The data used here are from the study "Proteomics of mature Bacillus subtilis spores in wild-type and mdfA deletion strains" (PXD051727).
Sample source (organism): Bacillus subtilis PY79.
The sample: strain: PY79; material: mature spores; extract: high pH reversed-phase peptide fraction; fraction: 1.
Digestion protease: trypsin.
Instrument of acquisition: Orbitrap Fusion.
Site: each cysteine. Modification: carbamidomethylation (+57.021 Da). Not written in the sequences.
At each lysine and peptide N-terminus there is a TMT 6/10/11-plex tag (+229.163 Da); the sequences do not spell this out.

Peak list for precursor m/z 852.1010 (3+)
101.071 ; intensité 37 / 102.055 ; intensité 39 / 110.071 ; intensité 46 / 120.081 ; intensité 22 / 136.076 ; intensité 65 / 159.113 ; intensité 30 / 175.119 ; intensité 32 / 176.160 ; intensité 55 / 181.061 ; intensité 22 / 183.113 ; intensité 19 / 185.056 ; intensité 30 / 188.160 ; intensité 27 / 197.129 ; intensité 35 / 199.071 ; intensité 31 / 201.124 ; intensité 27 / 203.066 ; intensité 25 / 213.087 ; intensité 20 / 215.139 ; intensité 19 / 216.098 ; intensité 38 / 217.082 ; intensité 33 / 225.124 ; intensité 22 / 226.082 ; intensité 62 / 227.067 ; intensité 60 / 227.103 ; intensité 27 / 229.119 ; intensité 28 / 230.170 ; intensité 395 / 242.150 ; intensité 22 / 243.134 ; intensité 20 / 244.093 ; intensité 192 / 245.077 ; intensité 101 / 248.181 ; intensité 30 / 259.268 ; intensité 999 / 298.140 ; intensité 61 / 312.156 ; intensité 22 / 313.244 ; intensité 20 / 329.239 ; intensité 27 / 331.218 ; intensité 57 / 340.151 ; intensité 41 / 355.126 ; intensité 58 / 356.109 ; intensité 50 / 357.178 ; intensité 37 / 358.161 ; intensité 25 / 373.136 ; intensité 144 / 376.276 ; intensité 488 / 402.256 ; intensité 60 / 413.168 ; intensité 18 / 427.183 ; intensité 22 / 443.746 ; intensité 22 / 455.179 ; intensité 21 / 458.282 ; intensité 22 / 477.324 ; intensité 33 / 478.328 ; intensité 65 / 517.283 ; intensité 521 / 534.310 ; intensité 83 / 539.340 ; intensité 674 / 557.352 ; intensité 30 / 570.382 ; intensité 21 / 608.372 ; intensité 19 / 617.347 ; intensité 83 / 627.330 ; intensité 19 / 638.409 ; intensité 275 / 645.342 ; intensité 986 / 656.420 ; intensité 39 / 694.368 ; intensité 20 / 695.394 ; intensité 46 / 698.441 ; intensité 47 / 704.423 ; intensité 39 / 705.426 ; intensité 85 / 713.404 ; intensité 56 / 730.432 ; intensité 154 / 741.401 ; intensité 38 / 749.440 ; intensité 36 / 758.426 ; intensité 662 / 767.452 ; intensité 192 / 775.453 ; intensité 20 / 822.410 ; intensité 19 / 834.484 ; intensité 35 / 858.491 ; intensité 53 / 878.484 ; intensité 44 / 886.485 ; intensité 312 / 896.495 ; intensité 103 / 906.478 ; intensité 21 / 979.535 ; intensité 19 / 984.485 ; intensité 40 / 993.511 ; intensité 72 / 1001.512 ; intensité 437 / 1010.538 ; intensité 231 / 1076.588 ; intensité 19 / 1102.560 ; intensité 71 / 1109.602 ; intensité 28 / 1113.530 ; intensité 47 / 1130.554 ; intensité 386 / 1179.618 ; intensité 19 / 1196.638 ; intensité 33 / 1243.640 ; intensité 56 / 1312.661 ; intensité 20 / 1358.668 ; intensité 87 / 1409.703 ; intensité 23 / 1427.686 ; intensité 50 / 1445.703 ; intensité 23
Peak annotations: 376.276 y1, 539.340 y2, 638.409 y3, 767.452 y4, 896.495 y5, 1010.538 y6, 1109.602 y7, 1196.638 y8, 331.218 b1, 402.256 b2, 517.283 b3, 645.342 b4, 758.426 b5, 886.485 b6, 1001.512 b7, 1130.554 b8, 1243.640 b9, 1358.668 b10, 1445.703 b11, 749.440 y4-H2O, 878.484 y5-H2O, 993.511 y6-NH3, 1179.618 y8-NH3, 627.330 b4-H2O, 741.401 b5-NH3, 984.485 b7-NH3, 1113.530 b8-NH3, 1427.686 b11-H2O, 617.347 a4, 730.432 a5, 858.491 a6, 1102.560 a8, 185.056 internal DS-H2O, 201.124 internal LD-CO, 203.066 internal DS, 215.139 internal EL-CO, 216.098 internal DQ-CO, 217.082 internal DE-CO, 225.124 internal EL-H2O, 227.067 internal DE-H2O, 229.119 internal LD, 242.150 internal QI, 243.134 internal EL, 244.093 internal DQ, 245.077 internal DE, 340.151 internal DEL-H2O, 355.126 internal QDE-H2O, 357.178 internal DQI, 358.161 internal DEL, 373.136 internal QDE, 101.071 Imm-Q, 102.055 Imm-E, 136.076 Imm-Y, 230.170 whole tag
Proposed sequence: TADQIQDELDSVNEEVYK, 0.99
Calculated monoisotopic mass: 2553.2852 Da; Precursor mass error: -1.6 ppm; Backbone bonds with an ion: 17 of 17; Stretches of unproven order: none